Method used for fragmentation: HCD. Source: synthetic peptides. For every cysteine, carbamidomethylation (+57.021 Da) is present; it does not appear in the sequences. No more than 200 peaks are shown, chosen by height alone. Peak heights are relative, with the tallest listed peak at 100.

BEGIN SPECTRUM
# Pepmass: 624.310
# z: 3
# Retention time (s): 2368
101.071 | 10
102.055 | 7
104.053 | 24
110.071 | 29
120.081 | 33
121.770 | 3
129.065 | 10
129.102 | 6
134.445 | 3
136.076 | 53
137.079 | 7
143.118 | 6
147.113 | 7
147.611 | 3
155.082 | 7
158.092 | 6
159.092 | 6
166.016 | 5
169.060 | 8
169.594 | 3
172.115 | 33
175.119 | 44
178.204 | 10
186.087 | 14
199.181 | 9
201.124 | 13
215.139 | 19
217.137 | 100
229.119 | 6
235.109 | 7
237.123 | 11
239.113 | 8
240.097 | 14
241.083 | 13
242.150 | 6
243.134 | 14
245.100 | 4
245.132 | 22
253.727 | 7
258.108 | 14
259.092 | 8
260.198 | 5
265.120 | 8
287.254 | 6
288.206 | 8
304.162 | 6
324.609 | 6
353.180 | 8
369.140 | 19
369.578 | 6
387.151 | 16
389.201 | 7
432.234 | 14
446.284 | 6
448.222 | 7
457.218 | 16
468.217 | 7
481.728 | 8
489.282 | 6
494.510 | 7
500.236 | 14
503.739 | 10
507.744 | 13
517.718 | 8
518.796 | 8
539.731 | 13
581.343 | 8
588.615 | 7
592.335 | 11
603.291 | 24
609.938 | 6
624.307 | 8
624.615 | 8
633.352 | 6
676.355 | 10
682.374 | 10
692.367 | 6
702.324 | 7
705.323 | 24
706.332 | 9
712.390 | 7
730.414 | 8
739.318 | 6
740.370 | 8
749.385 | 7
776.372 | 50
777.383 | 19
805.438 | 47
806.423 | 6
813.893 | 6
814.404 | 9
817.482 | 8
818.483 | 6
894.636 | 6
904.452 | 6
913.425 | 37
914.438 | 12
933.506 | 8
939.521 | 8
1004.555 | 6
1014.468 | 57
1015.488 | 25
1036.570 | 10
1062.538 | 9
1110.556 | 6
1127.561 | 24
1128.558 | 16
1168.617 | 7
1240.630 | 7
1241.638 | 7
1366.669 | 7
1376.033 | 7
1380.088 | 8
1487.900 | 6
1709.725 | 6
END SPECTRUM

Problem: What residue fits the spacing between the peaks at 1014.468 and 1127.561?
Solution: The peaks are 113.093 apart, matching leucine or isoleucine (L/I) with residue mass 113.084.

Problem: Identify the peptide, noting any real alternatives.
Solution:
- MLEEQLITHASGEAWR (prob. 0.99)

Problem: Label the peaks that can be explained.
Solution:
217.137	a2
1014.468	y9
776.372	y7
175.119	y1
913.425	y8
110.071	H immonium
705.323	y6
104.053	M immonium
1127.561	y10
245.132	b2
369.140	int(EEQ-18)
387.151	int(EEQ)
457.218	y8^2
1128.558	y10 isotope
240.097	int(GEA-18)
258.108	int(GEA)
500.236	int(LEEQ)
432.234	y3
507.744	y9^2
101.071	Q immonium
706.332	y6 isotope
740.370	y13-18^2
624.307	precursor^3
1241.638	y11 isotope
1240.630	y11
102.055	E immonium
749.385	y13^2
158.092	y1-17
159.092	W immonium
813.893	y14^2

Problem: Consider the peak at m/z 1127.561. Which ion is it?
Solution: It is y10 at m/z 1127.561: the last 10 residues (ITHASGEAWR), charge 1+.

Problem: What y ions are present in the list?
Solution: y1, y3, y6, y7, y8, y9, y10, y11, y13 and y14.

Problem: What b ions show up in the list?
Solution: b2.